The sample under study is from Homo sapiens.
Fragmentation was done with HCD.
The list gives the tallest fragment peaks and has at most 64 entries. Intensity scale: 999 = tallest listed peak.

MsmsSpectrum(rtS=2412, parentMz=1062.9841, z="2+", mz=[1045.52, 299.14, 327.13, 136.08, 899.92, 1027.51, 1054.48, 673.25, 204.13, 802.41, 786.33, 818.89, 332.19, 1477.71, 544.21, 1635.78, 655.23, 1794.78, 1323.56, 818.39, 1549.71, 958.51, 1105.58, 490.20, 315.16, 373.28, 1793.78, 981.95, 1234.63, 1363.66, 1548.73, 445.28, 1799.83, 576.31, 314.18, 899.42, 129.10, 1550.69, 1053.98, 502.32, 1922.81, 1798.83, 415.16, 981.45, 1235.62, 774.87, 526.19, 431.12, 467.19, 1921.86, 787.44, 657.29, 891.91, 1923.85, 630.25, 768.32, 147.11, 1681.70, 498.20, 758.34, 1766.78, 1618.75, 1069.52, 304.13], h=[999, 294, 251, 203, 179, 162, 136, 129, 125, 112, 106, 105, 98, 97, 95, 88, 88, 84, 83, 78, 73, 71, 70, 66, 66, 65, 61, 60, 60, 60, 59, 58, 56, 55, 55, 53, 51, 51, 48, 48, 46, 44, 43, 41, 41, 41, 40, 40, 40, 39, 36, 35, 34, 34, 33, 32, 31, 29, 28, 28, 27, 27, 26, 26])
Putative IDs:
1) YYYSANEEFRPEMLQGK (near certain)
Modifications: none; Error: -4.0 ppm; Matched intensity: 55%; Cleavages seen: 15 of 16; From protein: 11-beta-hydroxysteroid dehydrogenase 1 (HSD11B1, P28845); Residues: 19-35; Species: Homo sapiens; Stretches of unproven order: P11-E12
Assigned peaks: 147.11 = y1, 204.13 = y2, 332.19 = y3, 445.28 = y4, 576.31 = y5, 802.41 = y7, 958.51 = y8, 1105.58 = y9, 1234.63 = y10, 1363.66 = y11, 1477.71 = y12, 1548.73 = y13, 774.87 = y13^2, 1635.78 = y14, 818.39 = y14^2, 1798.83 = y15, 899.92 = y15^2, 981.45 = y16^2, 327.13 = b2, 490.20 = b3, 1323.56 = b10, 1793.78 = b14, 129.10 = y1-18, 314.18 = y3-18, 315.16 = y3-17, 1618.75 = y14-17, 630.25 = b5-18, 299.14 = a2, 1053.98 = parent-18^2, 1054.48 = parent-17^2, 136.08 = imm Y, 818.89 = y14^2 M+1, 981.95 = y16^2 M+1, 1794.78 = b14 M+1, 1799.83 = y15 M+1